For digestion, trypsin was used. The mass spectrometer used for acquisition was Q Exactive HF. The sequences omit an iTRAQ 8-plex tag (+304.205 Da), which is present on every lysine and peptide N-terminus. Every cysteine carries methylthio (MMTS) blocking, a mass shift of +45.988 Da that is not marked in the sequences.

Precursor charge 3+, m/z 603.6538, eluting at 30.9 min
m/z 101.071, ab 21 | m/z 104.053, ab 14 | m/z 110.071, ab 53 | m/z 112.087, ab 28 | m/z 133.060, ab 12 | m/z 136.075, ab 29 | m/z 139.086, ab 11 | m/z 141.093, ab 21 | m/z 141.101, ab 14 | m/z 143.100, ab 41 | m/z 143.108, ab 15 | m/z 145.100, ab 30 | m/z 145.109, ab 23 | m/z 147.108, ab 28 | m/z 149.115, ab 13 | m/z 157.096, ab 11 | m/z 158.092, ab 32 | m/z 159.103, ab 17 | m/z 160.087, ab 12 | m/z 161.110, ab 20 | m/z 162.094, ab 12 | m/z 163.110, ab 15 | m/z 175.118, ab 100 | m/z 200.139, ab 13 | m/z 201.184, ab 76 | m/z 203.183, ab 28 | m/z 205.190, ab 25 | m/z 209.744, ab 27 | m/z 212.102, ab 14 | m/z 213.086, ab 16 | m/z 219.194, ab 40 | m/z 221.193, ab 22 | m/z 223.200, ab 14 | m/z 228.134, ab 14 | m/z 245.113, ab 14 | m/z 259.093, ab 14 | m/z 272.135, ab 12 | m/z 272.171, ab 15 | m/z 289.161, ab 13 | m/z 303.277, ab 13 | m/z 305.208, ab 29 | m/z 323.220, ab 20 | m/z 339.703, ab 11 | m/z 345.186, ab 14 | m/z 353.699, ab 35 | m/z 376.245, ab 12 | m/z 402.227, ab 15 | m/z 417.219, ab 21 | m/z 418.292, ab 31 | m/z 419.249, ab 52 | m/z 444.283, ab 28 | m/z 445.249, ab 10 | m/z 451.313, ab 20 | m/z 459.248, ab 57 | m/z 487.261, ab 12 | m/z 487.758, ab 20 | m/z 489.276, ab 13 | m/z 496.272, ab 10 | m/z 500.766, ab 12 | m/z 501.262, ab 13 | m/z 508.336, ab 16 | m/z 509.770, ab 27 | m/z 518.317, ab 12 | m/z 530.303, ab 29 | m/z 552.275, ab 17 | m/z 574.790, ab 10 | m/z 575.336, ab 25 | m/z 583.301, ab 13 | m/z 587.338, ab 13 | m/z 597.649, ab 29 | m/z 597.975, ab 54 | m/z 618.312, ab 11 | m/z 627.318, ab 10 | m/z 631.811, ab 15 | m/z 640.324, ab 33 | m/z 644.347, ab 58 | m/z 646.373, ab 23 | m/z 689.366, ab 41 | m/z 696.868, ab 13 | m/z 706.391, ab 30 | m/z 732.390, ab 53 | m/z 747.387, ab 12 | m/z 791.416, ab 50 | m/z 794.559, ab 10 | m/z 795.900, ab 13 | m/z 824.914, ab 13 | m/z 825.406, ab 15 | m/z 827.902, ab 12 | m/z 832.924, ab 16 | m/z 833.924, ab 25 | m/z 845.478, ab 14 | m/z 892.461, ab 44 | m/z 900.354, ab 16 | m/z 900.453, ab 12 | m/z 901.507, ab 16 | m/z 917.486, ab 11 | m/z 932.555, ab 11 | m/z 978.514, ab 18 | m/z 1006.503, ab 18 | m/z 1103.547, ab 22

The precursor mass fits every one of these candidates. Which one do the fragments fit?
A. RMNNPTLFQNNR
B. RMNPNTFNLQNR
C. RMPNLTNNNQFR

B; RMNPNTFNLQNR.

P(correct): 0.99
Ion assignments:
- imm. Q, 101.07
- imm. M, 104.05
- imm. R-NH3, 112.09
- y1-NH3, 158.09
- y1, 175.12
- y2-NH3, 272.14
- y2, 289.16
- b3-NH3^2, 345.19
- b3^2, 353.70
- b4^2, 402.23
- y3, 417.22
- b5^2, 459.25
- b6-H2O^2, 500.77
- b6-NH3^2, 501.26
- b6^2, 509.77
- y4, 530.30
- y9^2, 552.28
- b7-NH3^2, 574.79
- b7^2, 583.30
- p-H2O^3, 597.65
- p-NH3^3, 597.98
- y5-NH3, 627.32
- b8-NH3^2, 631.81
- b8^2, 640.32
- y5, 644.35
- b3-NH3, 689.37
- b9^2, 696.87
- b3, 706.39
- y6, 791.42
- y7, 892.46
- b5-NH3, 900.45
- b5, 917.49
- y8, 1006.50
- y9, 1103.55